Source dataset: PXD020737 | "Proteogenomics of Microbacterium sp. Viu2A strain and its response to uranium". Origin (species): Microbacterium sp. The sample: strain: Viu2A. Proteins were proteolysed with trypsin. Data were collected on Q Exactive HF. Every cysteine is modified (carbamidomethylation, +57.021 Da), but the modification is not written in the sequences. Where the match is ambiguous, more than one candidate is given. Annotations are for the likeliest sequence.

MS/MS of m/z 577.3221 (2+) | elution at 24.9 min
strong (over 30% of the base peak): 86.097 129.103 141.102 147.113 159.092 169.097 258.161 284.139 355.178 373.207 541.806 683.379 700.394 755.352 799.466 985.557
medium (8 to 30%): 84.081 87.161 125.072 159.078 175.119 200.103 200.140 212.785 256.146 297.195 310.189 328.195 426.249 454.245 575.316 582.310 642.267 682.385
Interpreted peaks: y1 +K at 147.11; y3 +PE at 373.21; y6 +QAK at 700.39; y7 +V at 799.47; y8 +W at 985.56; y9^2 +P at 541.81; b2 +AP at 169.10; b3 +W at 355.18; b4 +V at 454.25; b5 +Q at 582.31; y1-H2O at 129.10; y6-H2O at 682.39; y6-NH3 at 683.38; a2 at 141.10; a4 at 426.25; int(QA) at 200.10; int(AK) at 200.14; int(PW-CO) at 256.15; int(PW) at 284.14; int(AKP) at 297.20; immonium K-NH3 at 84.08; immonium W at 159.09
Suggested sequence: APWVQAKPEK
Match confidence: 99%
PTMs: none; Monoisotopic mass: 1152.6291 Da; Error: +0.4 ppm; Matched intensity: 82%; Backbone bonds with an ion: 7 of 9